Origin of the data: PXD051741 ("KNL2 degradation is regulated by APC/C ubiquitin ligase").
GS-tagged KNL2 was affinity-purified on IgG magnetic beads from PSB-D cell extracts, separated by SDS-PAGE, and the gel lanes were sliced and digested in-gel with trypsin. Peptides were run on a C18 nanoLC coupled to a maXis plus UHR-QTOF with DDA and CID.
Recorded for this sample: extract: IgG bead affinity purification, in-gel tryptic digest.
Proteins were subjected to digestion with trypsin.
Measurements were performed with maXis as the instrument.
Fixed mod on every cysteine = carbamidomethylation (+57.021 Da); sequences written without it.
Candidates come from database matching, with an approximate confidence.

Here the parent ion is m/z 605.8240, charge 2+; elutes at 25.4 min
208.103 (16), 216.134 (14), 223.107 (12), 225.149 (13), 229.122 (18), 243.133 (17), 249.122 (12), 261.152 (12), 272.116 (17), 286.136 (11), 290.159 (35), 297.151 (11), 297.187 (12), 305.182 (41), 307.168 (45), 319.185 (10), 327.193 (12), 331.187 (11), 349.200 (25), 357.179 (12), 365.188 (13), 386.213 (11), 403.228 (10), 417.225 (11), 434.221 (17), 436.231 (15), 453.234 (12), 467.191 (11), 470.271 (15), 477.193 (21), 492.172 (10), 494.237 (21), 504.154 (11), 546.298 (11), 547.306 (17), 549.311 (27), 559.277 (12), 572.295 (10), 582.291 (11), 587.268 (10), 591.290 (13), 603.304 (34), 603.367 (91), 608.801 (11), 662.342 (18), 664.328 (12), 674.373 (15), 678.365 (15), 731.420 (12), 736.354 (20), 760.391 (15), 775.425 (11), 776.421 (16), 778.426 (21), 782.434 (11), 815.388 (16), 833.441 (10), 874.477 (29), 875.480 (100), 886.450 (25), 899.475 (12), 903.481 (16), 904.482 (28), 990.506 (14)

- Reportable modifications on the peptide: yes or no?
  No modification to report.

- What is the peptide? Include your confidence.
  - GIHQLDIETGK (confident, 99%)

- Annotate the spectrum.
  305.182 y_3; 434.221 y_4; 547.306 y_5; 662.342 y_6; 775.425 y_7; 903.481 y_8; 436.231 b_4; 549.311 b_5; 664.328 b_6; 886.450 y_8-NH3; 290.159 b_3-H2O; 760.391 b_7-NH3; 990.506 b_9-NH3; 357.179 internal-QLD; 494.237 internal-HQLD

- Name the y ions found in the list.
  y3, y4, y5, y6, y7 and y8.

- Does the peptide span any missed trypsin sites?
  Missed cleavages: none.